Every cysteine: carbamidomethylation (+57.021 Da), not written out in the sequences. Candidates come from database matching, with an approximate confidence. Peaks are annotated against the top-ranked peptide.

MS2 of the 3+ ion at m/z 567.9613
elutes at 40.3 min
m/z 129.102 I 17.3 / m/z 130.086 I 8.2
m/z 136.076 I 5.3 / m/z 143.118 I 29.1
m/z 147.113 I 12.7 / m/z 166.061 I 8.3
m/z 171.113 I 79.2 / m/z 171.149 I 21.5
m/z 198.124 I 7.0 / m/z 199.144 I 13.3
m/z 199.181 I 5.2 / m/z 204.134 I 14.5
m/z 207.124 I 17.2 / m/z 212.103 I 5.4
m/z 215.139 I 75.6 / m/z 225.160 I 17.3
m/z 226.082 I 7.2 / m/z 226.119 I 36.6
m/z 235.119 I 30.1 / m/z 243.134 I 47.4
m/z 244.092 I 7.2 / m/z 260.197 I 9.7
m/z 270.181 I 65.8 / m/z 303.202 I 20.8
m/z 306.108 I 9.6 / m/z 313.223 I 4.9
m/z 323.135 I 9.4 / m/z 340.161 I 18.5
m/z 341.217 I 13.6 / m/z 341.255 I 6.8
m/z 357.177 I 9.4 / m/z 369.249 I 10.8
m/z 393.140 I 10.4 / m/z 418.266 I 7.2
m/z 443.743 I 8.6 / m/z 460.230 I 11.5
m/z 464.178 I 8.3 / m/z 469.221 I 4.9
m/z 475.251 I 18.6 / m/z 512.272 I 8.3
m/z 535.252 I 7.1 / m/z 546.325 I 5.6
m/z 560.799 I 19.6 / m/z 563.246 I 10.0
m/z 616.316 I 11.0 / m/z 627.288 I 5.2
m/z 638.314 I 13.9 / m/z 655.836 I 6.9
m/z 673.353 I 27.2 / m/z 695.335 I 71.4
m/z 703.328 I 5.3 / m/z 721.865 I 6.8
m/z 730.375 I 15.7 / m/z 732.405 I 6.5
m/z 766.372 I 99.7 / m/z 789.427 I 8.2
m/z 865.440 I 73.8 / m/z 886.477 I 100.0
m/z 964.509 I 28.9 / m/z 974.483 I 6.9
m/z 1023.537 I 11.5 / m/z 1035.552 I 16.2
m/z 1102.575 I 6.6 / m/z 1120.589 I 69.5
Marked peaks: 147.113 = y1 +K, 260.197 = y2 +L, 418.266 = y4 +GT, 546.325 = y5 +Q, 732.405 = y6 +W, 789.427 = y7 +G, 886.477 = y8 +P, 443.743 = y8++, 1023.537 = y9 +H, 512.272 = y9++, 1120.589 = y10 +P, 560.799 = y10++, 673.353 = y12++ +PQ, 730.375 = y13++ +N, 243.134 = b2 +LE, 357.177 = b3 +N, 129.102 = y1-H2O, 130.086 = y1-NH3, 1102.575 = y10-H2O, 616.316 = y11-NH3++, 721.865 = y13-NH3++, 215.139 = a2, 340.161 = int NPQ, 460.230 = int PQPH, 469.221 = int PGWQ, 627.288 = int PGWQGT, 703.328 = int PHPGWQ
Peptide matches: {"LENPQPHPGWQGTLK": "99%"}
PTMs: none; Elemental formula: C77H116N22O22; Calculated mass: 1700.8635 Da; Bonds covered: 11 of 14

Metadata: Sample species: Homo sapiens. Experimental condition: clinical group: histologically normal; time: fetal; material: gut; extract: basic reversed-phase peptide fractionation; method: basic reversed-phase fractionation, LTQ Orbitrap Elite; fraction: 06. MS/MS fragmentation: HCD.